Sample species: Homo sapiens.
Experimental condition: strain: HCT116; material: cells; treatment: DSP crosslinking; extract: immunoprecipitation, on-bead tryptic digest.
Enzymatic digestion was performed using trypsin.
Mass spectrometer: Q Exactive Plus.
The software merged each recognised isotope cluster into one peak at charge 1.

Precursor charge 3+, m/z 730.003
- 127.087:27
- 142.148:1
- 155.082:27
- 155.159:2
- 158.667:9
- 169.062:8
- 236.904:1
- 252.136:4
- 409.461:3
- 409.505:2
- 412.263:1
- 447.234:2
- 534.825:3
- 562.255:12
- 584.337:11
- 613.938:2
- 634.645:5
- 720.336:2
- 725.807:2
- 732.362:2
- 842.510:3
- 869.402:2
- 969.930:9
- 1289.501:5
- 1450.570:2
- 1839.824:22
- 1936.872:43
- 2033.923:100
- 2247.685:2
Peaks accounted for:
a2: 127.087
b2: 155.082
b3: 252.136
y6: 584.337
y17: 1839.824
y18: 1936.872
y19: 2033.923
Suggested sequence: GPPPPPGDENREMDDPSVGPK
ID confidence: 60%
Other contenders: none
Neutral mass: 2186.987 Da